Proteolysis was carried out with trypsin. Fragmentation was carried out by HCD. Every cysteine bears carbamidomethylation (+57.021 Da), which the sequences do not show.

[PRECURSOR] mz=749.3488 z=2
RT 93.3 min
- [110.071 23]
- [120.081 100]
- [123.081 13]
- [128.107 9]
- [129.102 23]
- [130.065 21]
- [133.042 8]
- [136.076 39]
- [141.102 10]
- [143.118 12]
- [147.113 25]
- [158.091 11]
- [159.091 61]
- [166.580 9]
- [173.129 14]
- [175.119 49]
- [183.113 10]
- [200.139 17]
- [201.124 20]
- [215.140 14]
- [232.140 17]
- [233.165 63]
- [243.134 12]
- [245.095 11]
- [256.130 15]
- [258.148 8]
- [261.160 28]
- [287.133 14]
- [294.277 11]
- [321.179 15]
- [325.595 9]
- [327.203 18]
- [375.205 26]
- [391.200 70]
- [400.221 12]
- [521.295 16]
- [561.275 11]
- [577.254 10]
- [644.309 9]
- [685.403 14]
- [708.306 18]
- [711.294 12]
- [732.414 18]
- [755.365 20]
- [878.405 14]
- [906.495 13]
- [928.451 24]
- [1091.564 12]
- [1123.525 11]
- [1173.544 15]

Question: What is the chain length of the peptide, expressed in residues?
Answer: Its length is 13 residues.

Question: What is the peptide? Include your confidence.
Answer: FINMNGLMADPM(ox)K
Chance of being right: 0.85
Runners-up: FINMNGLM(ox)ADPMK (0.15)
The peaks do not settle the modification site.

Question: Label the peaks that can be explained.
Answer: 120.081 (immonium F), 129.102 (y1-H2O+), 147.113 (y1+), 233.165 (a2+), 261.160 (b2+), 327.203 (y3-CH4SO+), 375.205 (b3+), 391.200 (y3+), 644.309 (y6-CH4SO+), 708.306 (y6+), 878.405 (y8+), 928.451 (y9-CH4SO+), 1173.544 (y11-CH4SO+)

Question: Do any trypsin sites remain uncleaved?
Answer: Zero.